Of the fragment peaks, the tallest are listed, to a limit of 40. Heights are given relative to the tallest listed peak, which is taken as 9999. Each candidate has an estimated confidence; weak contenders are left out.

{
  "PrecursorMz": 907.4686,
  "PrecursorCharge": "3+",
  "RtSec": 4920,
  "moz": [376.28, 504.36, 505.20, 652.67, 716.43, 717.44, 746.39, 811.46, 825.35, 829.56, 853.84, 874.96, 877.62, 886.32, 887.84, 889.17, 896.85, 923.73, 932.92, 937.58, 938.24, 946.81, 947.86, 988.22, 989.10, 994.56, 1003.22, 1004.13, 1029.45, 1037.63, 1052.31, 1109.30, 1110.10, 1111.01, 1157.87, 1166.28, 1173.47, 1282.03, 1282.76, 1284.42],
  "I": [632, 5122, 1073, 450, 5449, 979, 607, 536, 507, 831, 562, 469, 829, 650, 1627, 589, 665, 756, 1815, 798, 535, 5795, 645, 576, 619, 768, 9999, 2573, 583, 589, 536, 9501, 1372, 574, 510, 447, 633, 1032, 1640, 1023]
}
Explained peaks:
| m/z | ion |
|---|---|
| 1003.22 | b16(2+) |
| 1109.30 | b18(2+) |
| 946.81 | b15(2+) |
| 716.43 | y5 |
| 504.36 | y3 |
| 887.84 | b14-18(2+) |
| 505.20 | y3 13C |
| 717.44 | y5 13C |
| 829.56 | y6 |
| 937.58 | b15-18(2+) |
| 896.85 | b14(2+) |
| 376.28 | y1 |
| 746.39 | b4 |
| 1037.63 | y18(2+) |
| 988.22 | y17(2+) |
| 811.46 | y6-18 |
| 1166.28 | y20(2+) |
Possible sequences:
#1 [TMT6plex]-C[Carbamidomethyl]QEVSGRPC[Carbamidomethyl]ITMGSVIPDGAK[TMT6plex] | 0.99
Modified residues: a TMT 6/10/11-plex tag on the N-terminus, carbamidomethylation on C1, carbamidomethylation on C9 and a TMT 6/10/11-plex tag on K21 | Elemental formula: C108[13C]8H196N30[15N]2O36S3 | Precursor error: -0.8 ppm | Explained intensity: 70% | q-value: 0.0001 | Protein: Protein jagged-1 (JAG1, P78504) | Location: 855-875

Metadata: The sample was obtained from Homo sapiens. Recorded for this sample: fraction: 5. Peptides were generated by digestion with trypsin. Data were collected with CID fragmentation on Orbitrap Fusion Lumos. Low-resolution MS/MS; allow 0.5 m/z on fragment masses.